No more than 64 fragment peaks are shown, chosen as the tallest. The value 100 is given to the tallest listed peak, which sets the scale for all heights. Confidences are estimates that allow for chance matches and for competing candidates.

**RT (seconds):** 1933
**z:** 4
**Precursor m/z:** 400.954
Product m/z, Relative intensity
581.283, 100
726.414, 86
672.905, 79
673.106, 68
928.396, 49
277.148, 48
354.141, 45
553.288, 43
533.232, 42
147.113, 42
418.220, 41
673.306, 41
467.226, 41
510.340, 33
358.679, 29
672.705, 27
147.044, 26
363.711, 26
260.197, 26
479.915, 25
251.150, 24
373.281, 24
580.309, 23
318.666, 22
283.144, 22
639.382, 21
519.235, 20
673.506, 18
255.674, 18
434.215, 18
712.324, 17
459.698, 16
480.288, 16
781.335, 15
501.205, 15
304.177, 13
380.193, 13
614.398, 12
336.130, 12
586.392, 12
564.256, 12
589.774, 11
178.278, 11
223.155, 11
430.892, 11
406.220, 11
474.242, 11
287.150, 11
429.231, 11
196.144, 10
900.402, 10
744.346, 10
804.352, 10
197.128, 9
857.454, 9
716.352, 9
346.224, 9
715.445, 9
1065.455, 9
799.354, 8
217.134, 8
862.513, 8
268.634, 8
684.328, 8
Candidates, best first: {"YFRNYMSEHLLK": "near certain, 99%"}
Mods: none
Share of listed intensity explained: 46%
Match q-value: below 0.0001
Precursor neutral mass: 1599.787 Da
Residues the ladder does not order: R3-N4
Peak annotations: 147.113 -> y_1; 255.674 -> y_4++; 260.197 -> y_2; 283.144 -> a_2; 336.130 -> int. SEH-H2O; 354.141 -> int. SEH; 363.711 -> y_6++; 373.281 -> y_3; 380.193 -> int. EHL; 418.220 -> int. FRN; 429.231 -> y_7++; 430.892 -> y_10+++; 434.215 -> int. RNY; 467.226 -> int. SEHL; 479.915 -> y_11+++; 510.340 -> y_4; 553.288 -> a_4; 564.256 -> b_4-NH3; 581.283 -> b_4; 639.382 -> y_5; 716.352 -> a_5; 726.414 -> y_6; 744.346 -> b_5; 857.454 -> y_7

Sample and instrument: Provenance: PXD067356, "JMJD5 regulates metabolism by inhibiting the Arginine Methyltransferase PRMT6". Species in the dataset: Homo sapiens and Mus musculus. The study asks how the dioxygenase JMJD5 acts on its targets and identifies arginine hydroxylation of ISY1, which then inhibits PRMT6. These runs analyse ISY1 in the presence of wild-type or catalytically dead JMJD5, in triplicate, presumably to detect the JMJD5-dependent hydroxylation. The sample: genotype: JMJD5 catalytically dead mutant. Protein digestion was performed with trypsin. For these measurements the instrument was Orbitrap Fusion Lumos and fragmentation was done by HCD.